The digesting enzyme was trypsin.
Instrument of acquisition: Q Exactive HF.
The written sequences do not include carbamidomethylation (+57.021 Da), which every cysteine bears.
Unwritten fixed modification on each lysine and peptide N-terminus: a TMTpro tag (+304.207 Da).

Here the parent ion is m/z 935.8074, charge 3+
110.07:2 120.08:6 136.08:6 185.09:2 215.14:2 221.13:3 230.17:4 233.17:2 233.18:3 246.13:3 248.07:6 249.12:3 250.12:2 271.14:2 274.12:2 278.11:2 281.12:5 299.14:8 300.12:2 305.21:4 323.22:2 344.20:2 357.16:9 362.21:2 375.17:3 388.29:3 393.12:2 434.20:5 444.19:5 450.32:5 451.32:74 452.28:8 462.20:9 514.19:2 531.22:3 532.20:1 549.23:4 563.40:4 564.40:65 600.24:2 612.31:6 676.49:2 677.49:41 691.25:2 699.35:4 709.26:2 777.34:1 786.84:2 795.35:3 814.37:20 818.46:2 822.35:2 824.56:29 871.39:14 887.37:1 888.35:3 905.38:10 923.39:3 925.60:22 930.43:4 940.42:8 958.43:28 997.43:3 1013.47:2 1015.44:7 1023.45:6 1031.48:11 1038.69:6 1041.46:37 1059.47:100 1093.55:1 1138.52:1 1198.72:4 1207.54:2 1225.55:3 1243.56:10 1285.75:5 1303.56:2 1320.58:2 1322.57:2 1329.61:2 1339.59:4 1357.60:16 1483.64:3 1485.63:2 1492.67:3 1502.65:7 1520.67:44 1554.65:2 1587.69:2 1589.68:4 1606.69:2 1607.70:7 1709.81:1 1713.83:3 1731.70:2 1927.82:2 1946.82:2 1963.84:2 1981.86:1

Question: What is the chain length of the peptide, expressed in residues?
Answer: 19 residues long.

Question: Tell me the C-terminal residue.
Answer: Lysine, i.e. K.

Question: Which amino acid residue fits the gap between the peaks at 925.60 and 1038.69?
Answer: Gap: 113.09 | Match: leucine or isoleucine (L/I) | Residue mass: 113.08

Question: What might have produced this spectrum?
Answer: FCSDGSTPSNYSCLTFLIK - 0.99

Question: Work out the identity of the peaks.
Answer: 451.32 y1, 564.40 y2, 677.49 y3, 824.56 y4, 925.60 y5, 1038.69 y6, 1198.72 y7, 1285.75 y8, 452.28 b1, 612.31 b2, 699.35 b3, 814.37 b4, 871.39 b5, 958.43 b6, 1059.47 b7, 1243.56 b9, 1357.60 b10, 1520.67 b11, 1607.70 b12, 1981.86 b15, 940.42 b6-H2O, 1041.46 b7-H2O, 1138.52 b8-H2O, 1225.55 b9-H2O, 1339.59 b10-H2O, 1502.65 b11-H2O, 1589.68 b12-H2O, 1963.84 b15-H2O, 930.43 a6, 1031.48 a7, 1329.61 a10, 1492.67 a11, 185.09 int PS, 215.14 int LT, 221.13 int TF-CO, 246.13 int CL-CO, 248.07 int CS, 249.12 int TF, 250.12 int NY-CO, 274.12 int CL, 278.11 int NY, 281.12 int PSN-H2O, 299.14 int PSN, 344.20 int LTF-H2O, 357.16 int CLT-H2O, 362.21 int LTF, 375.17 int CLT, 462.20 int PSNY, 549.23 int PSNYS, 709.26 int PSNYSC, 120.08 imm F, 136.08 imm Y, 305.21 intact tag

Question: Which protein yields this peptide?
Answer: Guanylate cyclase soluble subunit alpha-2 (Gucy1a2, Q9WVI4), residues 274 to 292.

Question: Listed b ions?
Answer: b1, b2, b3, b4, b5, b6, b7, b9, b10, b11, b12 and b15.

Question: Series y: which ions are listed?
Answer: y1, y2, y3, y4, y5, y6, y7 and y8.